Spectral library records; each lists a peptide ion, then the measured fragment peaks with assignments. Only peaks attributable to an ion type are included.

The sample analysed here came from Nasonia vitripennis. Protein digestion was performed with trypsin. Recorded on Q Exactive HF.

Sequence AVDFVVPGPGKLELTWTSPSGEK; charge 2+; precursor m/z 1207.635
247.1436 7 int. FV
263.1017 7 int. DF
286.1391 24 b3
362.1703 20 int. VDF
405.2124 19 a4
433.2067 63 b4
437.2499 9 int. PGPGK
461.2396 12 int. VDFV
504.2806 26 a5
517.2605 31 y5
532.2747 81 b5
604.2881 15 y6
631.3445 17 b6
705.3402 11 y7
891.4134 9 y8
892.4619 78 y17^2
892.9649 93 y17^2 iso1
941.9991 15 y18^2
992.4633 11 y9
1105.5538 7 y10
1234.5970 7 y11
1347.6814 8 y12
1629.8496 8 y15
1686.8665 11 y16
1783.9326 100 y17
1883.0066 11 y18
Match probability: 0.99

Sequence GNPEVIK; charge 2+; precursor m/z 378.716
70.0657 34 imm. P
72.0814 50 imm. V
84.0811 23 imm. K-NH3
86.0968 67 imm. L/I
129.1021 42 y1-H2O
130.0865 17 y1-NH3
144.0763 13 a2
147.1125 50 y1
155.0448 69 b2-NH3
172.0714 78 b2
199.1070 6 int. PE-CO
227.1022 33 int. PE
260.1967 26 y2
293.1833 100 y5^2
326.1703 62 int. PEV
359.2675 24 y3
439.2533 16 int. PEVI
488.3061 12 y4
585.3600 76 y5
Match probability: 0.99

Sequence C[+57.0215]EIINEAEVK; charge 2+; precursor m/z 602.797
84.0447 8 imm. E-H2O
84.0809 19 imm. K-NH3
86.0967 44 imm. L/I
102.0550 8 imm. E
129.1018 55 y1-H2O
130.0857 15 y1-NH3
133.0425 24 a1
147.1121 28 y1
244.0925 8 int. NE
246.1805 20 y2
262.0845 54 a2
272.0682 8 b2-H2O
290.0791 100 b2
375.1673 10 a3
403.1626 42 b3
444.1685 11 int. NEAE
446.2558 10 y4
575.3030 9 y5
593.7932 8 p-H2O^2
689.3438 43 y6
802.4272 60 y7
915.5106 53 y8
1044.5563 7 y9
Match probability: 0.99

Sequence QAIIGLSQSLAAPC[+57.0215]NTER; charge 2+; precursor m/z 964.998
175.1188 15 y1
182.0917 8 b2-H2O
200.1024 25 b2
285.1907 7 a3
295.1747 8 b3-H2O
296.1590 8 b3-NH3
313.1859 51 b3
409.2407 8 b4-NH3
426.2685 7 b4
466.2652 23 b5-NH3
483.2935 14 b5
579.3515 6 b6-NH3
596.3712 6 b6
776.3322 100 y6
847.3679 47 y7
918.4059 50 y8
955.9882 21 p-H2O^2
1031.4946 20 y9
1118.5242 37 y10
1246.5841 23 y11
1333.6093 64 y12
1446.6985 17 y13
1503.7208 65 y14
1616.8058 31 y15
Match probability: 0.99